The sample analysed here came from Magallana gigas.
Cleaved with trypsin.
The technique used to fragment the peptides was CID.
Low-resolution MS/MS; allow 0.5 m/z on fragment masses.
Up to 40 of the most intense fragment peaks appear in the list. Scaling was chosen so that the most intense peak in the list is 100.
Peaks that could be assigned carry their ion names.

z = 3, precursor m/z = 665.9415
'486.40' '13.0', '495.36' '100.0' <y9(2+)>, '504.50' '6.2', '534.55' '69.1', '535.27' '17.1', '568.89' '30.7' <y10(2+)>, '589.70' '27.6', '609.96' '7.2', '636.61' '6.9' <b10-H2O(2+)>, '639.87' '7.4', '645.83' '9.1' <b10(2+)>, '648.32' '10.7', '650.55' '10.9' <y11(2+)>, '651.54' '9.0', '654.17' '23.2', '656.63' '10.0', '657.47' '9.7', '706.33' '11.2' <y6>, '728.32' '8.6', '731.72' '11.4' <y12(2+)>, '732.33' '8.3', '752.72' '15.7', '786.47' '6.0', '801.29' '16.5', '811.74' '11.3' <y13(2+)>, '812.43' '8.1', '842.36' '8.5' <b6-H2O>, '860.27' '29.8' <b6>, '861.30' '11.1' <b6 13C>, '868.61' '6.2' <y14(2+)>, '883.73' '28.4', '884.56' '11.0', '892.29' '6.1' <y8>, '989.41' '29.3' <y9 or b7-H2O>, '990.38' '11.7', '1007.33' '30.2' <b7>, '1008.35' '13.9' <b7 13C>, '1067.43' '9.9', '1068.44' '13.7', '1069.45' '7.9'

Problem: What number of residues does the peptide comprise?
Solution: It has 16 residues.

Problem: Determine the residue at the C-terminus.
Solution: K, lysine.

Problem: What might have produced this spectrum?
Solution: EMLC(+57.02)YYFPDASNNDEK [secure]

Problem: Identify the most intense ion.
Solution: The signal at m/z 495.36 is annotated y9(2+): the last 9 residues (PDASNNDEK), charge 2+.